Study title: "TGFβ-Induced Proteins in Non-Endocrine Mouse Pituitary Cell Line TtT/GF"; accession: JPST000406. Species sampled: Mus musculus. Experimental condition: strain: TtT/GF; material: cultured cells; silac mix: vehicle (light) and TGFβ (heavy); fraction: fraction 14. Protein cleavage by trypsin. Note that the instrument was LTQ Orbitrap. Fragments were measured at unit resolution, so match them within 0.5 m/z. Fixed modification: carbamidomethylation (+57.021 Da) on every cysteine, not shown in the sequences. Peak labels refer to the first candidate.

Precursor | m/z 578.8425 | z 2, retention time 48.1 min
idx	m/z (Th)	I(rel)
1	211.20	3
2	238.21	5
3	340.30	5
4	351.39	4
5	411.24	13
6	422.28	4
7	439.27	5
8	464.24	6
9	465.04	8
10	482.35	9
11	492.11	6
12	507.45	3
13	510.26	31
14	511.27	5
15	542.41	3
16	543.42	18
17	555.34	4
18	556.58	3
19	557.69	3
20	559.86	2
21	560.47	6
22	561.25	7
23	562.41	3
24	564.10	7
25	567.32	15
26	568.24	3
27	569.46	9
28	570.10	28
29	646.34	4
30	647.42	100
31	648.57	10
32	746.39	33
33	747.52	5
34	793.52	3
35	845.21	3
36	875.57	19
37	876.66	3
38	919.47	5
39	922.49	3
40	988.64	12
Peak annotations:
| m/z | ion |
|---|---|
| 238.21 | y2 +GR[Label:13C(6)] |
| 351.39 | y3 +L |
| 422.28 | y4 +A |
| 647.42 | y6 +PQ |
| 746.39 | y7 +V |
| 875.57 | y8 +E |
| 988.64 | y9 +L |
| 543.42 | y10 2+ +P |
| 411.24 | b4 |
| 510.26 | b5 +V |
| 919.47 | b9 |
| 482.35 | a5 |
| 570.10 | precursor-H2O 2+ |
| 511.27 | b5 iso1 |
| 648.57 | y6 iso1 |
| 747.52 | y7 iso1 |
| 876.66 | y8 iso1 |
ID: APLEVPQALGR[Label:13C(6)]
Confidence in the match: 0.99
Modified residues: a heavy SILAC label on R11; Precursor mass error: -0.2 ppm; Bond coverage: 8 of 10; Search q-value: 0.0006; Taxon: Mus musculus; Residues whose order the peaks leave open: P6-Q7, G10-R11